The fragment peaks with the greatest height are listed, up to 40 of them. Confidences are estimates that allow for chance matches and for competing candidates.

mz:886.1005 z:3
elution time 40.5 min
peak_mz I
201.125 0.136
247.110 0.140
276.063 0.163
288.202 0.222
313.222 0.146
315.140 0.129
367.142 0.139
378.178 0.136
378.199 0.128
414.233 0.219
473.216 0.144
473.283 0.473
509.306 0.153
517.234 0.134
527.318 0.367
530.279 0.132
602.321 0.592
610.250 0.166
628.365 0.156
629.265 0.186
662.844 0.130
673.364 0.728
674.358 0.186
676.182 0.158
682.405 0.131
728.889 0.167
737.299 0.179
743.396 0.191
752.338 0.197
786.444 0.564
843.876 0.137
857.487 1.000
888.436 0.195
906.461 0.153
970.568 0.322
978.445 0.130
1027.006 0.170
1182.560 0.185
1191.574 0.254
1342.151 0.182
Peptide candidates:
1. ALGVSVTDYTFEDC[Carbamidomethyl]QLALAEGQLR, probability 90%
Chemical formula: C115H182N30O40S | Calculated mass: 2655.2850 Da | Cleavages seen: 11 of 23 | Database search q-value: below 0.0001 | Protein match: Lysophosphatidylcholine acyltransferase 1 (Lpcat1, Q3TFD2) | Location: 301-324 | Precursor neutral mass: 2655.280 Da
Peak labels: 201.125 internal VT, 276.063 internal DC[Carbamidomethyl], 288.202 y2, 473.216 internal C[Carbamidomethyl]QLA, 473.283 y4, 509.306 b6-H2O, 527.318 b6, 602.321 y5, 628.365 b7, 673.364 y6, 743.396 b8, 786.444 y7, 857.487 y8, 888.436 b9-H2O, 906.461 b9, 970.568 y9

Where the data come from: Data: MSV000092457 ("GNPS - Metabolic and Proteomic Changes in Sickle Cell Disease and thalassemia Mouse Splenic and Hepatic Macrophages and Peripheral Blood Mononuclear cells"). The biological material was derived from Mus musculus. The study asks how macrophage metabolism and proteome are reprogrammed in two mouse models of beta-globin disorders: Berkeley sickle cell mice (Berk-ss) and beta-thalassemia mice (Hbbth3/+). Both are compared with background C57BL6/J mice. Spleen macrophages, liver macrophages and peripheral blood mononuclear cells were profiled by metabolomics and proteomics. Experimental condition: material: spleen macrophages; health: beta-thalassemia; genotype: Hbbth3/+ (heterozygous beta1/beta2 globin deletion). Proteins were subjected to digestion with trypsin. For these measurements the instrument was timsTOF Pro 2.